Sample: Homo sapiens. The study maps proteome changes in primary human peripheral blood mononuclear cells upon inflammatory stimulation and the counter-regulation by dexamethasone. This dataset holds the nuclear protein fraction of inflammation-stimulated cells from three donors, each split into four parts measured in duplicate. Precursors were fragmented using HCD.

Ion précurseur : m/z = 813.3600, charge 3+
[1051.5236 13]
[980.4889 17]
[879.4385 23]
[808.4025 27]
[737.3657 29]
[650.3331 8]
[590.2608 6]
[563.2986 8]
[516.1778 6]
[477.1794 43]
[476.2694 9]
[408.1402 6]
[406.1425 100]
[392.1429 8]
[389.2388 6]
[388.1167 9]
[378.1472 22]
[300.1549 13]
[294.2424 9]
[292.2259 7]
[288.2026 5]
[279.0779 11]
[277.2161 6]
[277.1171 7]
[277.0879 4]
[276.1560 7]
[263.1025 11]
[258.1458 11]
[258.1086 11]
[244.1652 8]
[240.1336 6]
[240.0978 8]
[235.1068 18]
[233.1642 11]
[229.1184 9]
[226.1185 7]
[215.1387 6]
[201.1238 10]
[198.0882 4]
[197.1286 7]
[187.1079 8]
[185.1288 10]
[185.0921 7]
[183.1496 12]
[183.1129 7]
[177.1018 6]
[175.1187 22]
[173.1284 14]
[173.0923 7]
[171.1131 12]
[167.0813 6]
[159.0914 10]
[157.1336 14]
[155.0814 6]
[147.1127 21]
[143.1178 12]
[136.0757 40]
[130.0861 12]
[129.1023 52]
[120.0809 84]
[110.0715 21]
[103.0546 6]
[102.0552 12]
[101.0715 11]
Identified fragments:
| m/z | ion |
|---|---|
| 147.1127 | y(1) |
| 276.1560 | y(2) |
| 389.2388 | y(3) |
| 476.2694 | y(4) |
| 563.2986 | y(5) |
| 650.3331 | y(6) |
| 737.3657 | y(7) |
| 808.4025 | y(8) |
| 879.4385 | y(9) |
| 980.4889 | y(10) |
| 1051.5236 | y(11) |
| 129.1023 | y(1)-H2O |
| 130.0861 | y(1)-NH3 |
| 258.1458 | y(2)-H2O |
| 300.1549 | int. ALD |
| 392.1429 | int. DFE |
| 102.0552 | immonium E |
| 120.0809 | immonium F |
| 136.0757 | immonium Y |
Assignment: C[+57.0215]YVALDFEQ[+0.9840]EMATAASSSSLEK
Estimated confidence: very likely
Other candidates: C[+57.0215]YVALDFEQEMATAASSSSLEK as its M+1 isotope, long shot
Modifications: carbamidomethylation on C1 and deamidation on Q9 | Molecular formula: C103H160N24O40S2 | Precursor mass error: -3.4 ppm | Matched intensity: 42% | Backbone bonds with an ion: 11 of 21 | Order not fixed by the main ion series: C1-M11